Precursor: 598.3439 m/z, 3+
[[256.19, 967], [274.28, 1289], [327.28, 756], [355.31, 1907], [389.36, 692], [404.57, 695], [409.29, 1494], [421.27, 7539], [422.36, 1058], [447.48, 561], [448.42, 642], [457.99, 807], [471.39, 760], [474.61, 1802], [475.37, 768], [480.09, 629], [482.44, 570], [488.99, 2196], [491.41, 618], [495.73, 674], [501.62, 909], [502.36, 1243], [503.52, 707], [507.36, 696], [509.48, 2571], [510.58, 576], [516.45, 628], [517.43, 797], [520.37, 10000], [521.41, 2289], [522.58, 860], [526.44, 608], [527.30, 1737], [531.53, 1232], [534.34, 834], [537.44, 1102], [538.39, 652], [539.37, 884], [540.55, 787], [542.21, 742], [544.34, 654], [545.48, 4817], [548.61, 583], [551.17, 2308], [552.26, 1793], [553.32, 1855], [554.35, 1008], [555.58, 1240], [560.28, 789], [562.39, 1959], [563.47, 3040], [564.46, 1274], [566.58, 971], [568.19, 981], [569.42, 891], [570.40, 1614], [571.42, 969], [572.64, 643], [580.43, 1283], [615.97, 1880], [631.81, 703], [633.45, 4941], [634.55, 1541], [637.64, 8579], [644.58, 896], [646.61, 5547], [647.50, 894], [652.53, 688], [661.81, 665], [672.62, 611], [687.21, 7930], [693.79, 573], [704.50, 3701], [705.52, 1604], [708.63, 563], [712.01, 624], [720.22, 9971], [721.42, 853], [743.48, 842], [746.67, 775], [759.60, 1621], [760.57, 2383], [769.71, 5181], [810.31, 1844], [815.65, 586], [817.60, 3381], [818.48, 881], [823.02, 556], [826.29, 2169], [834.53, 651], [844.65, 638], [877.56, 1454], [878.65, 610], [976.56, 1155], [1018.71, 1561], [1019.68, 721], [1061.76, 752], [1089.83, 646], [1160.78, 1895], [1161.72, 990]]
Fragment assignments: y4 520.37, y12++ 720.22, b12++ 637.64, b13++ 687.21, y3 421.27, y11++ 646.61, y13++ 769.71, y5 633.45, b10++ 545.48, y6 704.50, y7 817.60, b14++ 760.57, y4 isotope 521.41, b9++ 488.99, y14++ 826.29, b4 355.31, b11 1160.78, b15++ 810.31, y6 isotope 705.52, y5 isotope 634.55, y7++ 409.29, b8 877.56, y2 274.28, b5 502.36, b9 976.56, y3 isotope 422.36, b11 isotope 1161.72, b3 256.19, y7 isotope 818.48, a4 327.28, b8 isotope 878.65
Top candidate: AAIVFPM[+15.9949]MVLALVFVR
Estimated confidence: possible
Not ruled out: AAIVFPMM[+15.9949]VLALVFVR (possible)

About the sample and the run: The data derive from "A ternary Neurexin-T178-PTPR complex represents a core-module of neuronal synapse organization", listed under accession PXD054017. Species listed for the study: Mus musculus and Rattus norvegicus. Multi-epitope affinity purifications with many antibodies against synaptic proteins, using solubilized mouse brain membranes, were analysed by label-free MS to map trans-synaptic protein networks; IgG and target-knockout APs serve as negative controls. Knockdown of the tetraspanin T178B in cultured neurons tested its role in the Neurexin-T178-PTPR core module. Recorded for this sample: material: brain membrane fraction; treatment: affinity purification with anti-TAFA2; method: Orbitrap Elite, CID top10. enzyme=trypsin. The experiment used CID for fragmentation. Expect fragment mass errors of up to 0.5 m/z.